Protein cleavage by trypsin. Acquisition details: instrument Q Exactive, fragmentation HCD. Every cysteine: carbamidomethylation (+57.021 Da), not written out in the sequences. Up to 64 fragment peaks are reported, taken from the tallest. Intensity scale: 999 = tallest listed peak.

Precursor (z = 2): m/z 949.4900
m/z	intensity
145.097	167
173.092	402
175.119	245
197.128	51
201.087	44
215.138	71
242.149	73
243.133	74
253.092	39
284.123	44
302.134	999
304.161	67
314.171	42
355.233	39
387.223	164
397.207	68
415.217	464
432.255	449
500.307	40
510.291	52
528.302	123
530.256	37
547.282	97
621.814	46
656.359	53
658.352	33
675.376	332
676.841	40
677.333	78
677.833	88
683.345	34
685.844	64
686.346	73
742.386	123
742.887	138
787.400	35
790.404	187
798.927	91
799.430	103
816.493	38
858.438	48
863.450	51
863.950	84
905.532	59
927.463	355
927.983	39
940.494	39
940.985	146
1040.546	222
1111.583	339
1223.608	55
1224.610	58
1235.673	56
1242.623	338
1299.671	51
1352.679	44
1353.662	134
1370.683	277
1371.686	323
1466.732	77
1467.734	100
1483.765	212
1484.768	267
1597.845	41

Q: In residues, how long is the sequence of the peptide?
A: 16 amino acid residues.

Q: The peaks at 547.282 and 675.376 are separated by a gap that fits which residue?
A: It works out to 128.094, which fits lysine (K) (residue mass 128.095).

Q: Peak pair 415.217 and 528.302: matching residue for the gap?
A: The separation is 113.085, consistent with leucine or isoleucine (L/I) at residue mass 113.084.

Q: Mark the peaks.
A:
ion	m/z
y(3) +REK	432.255
y(4) +D	547.282
y(5) +K	675.376
y(6) +D	790.404
y(7) +H	927.463
y(8) +L	1040.546
y(9) +A	1111.583
y(10) +M	1242.623
y(10)²⁺	621.814
y(11) +Q	1370.683
y(11)²⁺	685.844
y(12) +I	1483.765
y(12)²⁺	742.386
y(13)²⁺ +I	798.927
y(14)²⁺ +E	863.450
b(2) +TA	173.092
b(3) +E	302.134
b(4) +I	415.217
b(5) +I	528.302
b(6) +Q	656.359
b(7) +M	787.400
b(8) +A	858.438
b(11) +LHD	1223.608
b(13) +KD	1466.732
y(4)-NH3	530.256
y(5)-NH3	658.352
y(10)-H2O	1224.610
y(11)-H2O	1352.679
y(11)-NH3	1353.662
y(11)-H2O²⁺	676.841
y(11)-NH3²⁺	677.333
b(3)-H2O	284.123
b(4)-H2O	397.207
b(5)-H2O	510.291
a(2)	145.097
a(4)	387.223
a(5)	500.307
precursor-H2O²⁺	940.494
precursor-NH3²⁺	940.985
internal AE	201.087
internal EI-CO	215.138
internal IQ	242.149
internal EI	243.133
internal HD	253.092
internal AEI	314.171
internal IIQ	355.233
y(11)-NH3²⁺ 13C	677.833
y(11)²⁺ 13C	686.346
y(12)²⁺ 13C	742.887
y(13)²⁺ 13C	799.430
y(14)²⁺ 13C	863.950
y(11) 13C	1371.686
b(13) 13C	1467.734
y(12) 13C	1484.768

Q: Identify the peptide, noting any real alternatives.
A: TAEIIQMALHDKDREK
Match probability: 99%